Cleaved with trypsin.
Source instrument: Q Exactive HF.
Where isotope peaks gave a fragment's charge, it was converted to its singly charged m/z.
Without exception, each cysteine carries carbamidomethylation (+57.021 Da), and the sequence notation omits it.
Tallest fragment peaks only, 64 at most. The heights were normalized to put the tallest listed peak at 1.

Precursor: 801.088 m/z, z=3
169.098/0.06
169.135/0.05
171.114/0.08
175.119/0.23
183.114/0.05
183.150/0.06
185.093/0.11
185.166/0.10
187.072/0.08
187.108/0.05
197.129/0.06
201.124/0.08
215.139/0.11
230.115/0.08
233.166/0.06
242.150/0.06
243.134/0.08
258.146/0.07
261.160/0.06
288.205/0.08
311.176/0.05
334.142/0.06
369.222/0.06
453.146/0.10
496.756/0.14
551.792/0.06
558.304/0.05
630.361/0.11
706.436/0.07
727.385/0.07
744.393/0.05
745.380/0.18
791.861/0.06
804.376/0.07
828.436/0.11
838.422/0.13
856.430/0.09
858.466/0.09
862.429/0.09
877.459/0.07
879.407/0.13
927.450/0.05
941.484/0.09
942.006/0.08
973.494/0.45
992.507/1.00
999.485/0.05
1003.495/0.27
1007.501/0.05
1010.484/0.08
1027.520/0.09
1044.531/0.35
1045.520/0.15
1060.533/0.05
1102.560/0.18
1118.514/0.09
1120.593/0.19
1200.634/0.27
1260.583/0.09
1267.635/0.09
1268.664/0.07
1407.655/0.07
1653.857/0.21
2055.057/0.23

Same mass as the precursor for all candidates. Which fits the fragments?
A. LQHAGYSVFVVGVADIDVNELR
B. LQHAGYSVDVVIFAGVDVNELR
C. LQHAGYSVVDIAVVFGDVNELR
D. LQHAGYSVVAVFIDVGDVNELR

Selected: A, LQHAGYSVFVVGVADIDVNELR. Matches (b and y ions) = 13 for A, 6 for B, 6 for C and 6 for D.

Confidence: near certain
Peak identities: 973.494 is y8 | 1044.531 is y9 | 1200.634 is y11 | 1003.495 is b9 | 175.119 is y1 | 745.380 is y6 | 1102.560 is b10 | 838.422 is b8-H2O | 828.436 is a8 | 630.361 is y5 | 856.430 is b8 | 858.466 is y7 | 1027.520 is y9-NH3 | 288.205 is y2 | 727.385 is y6-H2O | 877.459 is b17-H2O 2+ | 242.150 is b2 | 551.792 is b10 2+